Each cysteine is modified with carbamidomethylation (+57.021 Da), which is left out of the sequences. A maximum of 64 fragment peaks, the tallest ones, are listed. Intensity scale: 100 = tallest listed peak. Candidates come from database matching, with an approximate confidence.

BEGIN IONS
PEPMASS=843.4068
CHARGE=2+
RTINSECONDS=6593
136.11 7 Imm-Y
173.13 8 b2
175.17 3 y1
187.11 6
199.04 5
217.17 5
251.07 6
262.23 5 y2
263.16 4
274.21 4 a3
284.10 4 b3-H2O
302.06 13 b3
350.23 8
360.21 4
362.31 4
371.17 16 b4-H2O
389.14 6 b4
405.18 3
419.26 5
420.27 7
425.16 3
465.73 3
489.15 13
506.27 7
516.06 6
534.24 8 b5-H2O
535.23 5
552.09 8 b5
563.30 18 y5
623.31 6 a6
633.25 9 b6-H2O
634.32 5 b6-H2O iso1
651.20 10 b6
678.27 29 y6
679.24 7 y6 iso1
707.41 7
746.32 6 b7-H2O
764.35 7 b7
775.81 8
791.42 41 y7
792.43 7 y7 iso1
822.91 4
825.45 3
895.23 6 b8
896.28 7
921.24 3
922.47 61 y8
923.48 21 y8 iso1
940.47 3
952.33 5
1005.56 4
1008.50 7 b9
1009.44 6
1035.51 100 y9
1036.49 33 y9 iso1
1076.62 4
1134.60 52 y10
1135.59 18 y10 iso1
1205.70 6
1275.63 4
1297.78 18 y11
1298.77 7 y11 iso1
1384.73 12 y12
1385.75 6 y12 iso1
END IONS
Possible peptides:
- DGESYVLMLDTSLSR (99%)
PTMs: none; Calculated monoisotopic mass: 1684.7978 Da; Precursor error: +0.7 ppm; Bonds covered: 11 of 14

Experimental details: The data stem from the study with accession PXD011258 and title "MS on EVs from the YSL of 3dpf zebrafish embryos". The sample was obtained from Danio rerio. Conditions of this sample: material: extracellular vesicles. The digestion used trypsin. Instrument: LTQ Orbitrap, HCD. Fragment m/z values are accurate only to about 0.5.